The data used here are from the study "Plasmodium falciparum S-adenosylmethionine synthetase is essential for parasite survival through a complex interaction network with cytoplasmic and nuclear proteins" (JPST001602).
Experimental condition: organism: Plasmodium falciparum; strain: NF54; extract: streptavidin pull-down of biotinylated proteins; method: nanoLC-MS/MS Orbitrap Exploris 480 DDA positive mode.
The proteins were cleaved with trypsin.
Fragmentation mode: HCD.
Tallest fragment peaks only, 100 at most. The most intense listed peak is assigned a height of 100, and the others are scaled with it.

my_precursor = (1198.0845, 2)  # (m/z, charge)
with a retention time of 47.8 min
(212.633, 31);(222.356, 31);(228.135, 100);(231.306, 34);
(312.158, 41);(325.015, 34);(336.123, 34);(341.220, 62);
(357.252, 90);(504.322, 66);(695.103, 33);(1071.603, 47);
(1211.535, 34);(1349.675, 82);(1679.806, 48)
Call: INLSEC(cam)TDIYDFIGSYFPIK - 0.90
PTMs: carbamidomethylation on C6
Formula: C111H163N23O34S
Theoretical neutral mass: 2394.1454 Da
Mass error: +3.8 ppm
Intensity explained: 58%
Bond coverage: 6 of 19
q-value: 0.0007
Neutral mass: 2394.154 Da
Order not fixed by the main ion series: I1-N2, S4-I9, Y10-D11, F12-Y16, P18-K20
Annotation: 357.252: y3; 504.322: y4; 1071.603: y9; 1349.675: y11; 228.135: b2; 341.220: b3